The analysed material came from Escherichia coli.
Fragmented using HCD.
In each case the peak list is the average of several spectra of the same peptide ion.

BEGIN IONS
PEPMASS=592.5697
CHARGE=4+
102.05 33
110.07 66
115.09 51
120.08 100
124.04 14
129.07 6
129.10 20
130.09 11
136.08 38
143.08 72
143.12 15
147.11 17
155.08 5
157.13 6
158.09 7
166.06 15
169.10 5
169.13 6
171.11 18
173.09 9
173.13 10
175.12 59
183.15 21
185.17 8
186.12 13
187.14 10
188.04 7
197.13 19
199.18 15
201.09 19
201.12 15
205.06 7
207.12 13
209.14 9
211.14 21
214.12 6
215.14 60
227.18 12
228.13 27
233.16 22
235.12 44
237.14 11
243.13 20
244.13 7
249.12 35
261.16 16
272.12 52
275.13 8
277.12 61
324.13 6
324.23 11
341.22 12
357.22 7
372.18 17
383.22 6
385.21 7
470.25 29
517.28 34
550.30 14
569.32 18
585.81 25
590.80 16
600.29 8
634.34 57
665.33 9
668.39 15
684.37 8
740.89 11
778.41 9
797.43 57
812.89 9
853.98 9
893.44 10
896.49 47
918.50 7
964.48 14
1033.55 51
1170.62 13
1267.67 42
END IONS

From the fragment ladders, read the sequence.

The precursor ion at m/z 592.5697 carries charge 4+, so its neutral mass is 2366.250 Da.

Reading from the C-terminal end, the y series starts at water plus a proton (19.018):
y1 175.12: +156.10 = R
y3 383.22: +208.10 = a gap that could be A + H
y4 470.25: +87.03 = S
y5 569.32: +99.07 = V
y6 668.39: +99.07 = V
y7 797.43: +129.04 = E
y8 896.49: +99.06 = V
y9 1033.55: +137.06 = H
y10 1170.62: +137.07 = H
y11 1267.67: +97.05 = P
Delta (MH+ - last y): 1099.59 = a stretch that the mass alone does not identify

The b series goes from the N-terminus, and its starting value is a proton (1.007):
b2 143.08: +142.07 = perhaps A + A
b3 272.12: +129.04 = E
b4 385.21: +113.09 = L/I

From b 385.21, y 1267.67 and the neutral mass: 715.38 = a stretch that the mass alone does not identify

So far the sequence reads [142.07 Da]EL[715.38 Da]PHHVEVVS[208.10 Da]R, with masses in place of the unread parts. Mass does not tell L from I, so L stands for either.

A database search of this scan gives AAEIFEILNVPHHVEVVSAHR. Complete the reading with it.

142.07 = AA (calculated 142.074)
715.38 = FEILNV (calculated 715.390)
208.10 = AH (calculated 208.096)
Its calculated mass is 2366.250 Da, and the precursor gives 2366.250.

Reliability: 99%
What each peak is: 102.05 -> immonium E | 110.07 -> immonium H | 115.09 -> a2 | 120.08 -> immonium F | 143.08 -> b2 | 158.09 -> y1-NH3 | 169.13 -> internal VP-CO | 173.09 -> internal AE-CO | 175.12 -> y1 | 186.12 -> internal NV-CO | 197.13 -> internal VP | 199.18 -> internal IL-CO | 201.09 -> internal AE | 207.12 -> internal PH-CO | 209.14 -> internal HV-CO | 214.12 -> internal NV | 215.14 -> internal EI-CO | 227.18 -> internal IL | 228.13 -> internal LN | 233.16 -> internal IF-CO | 235.12 -> internal PH | 237.14 -> internal HV | 243.13 -> internal EI | 244.13 -> a3 | 249.12 -> internal FE-CO | 261.16 -> internal IF | 272.12 -> b3 | 275.13 -> internal HH | 277.12 -> internal FE | 341.22 -> internal ILN | 357.22 -> a4 | 372.18 -> internal PHH | 383.22 -> y3 | 385.21 -> b4 | 470.25 -> y4 | 517.28 -> y9²⁺ | 569.32 -> y5 | 585.81 -> y10²⁺ | 600.29 -> internal PHHVE | 634.34 -> y11²⁺ | 668.39 -> y6 | 740.89 -> y13²⁺ | 797.43 -> y7 | 853.98 -> y15²⁺ | 896.49 -> y8 | 918.50 -> y16²⁺ | 1033.55 -> y9 | 1170.62 -> y10 | 1267.67 -> y11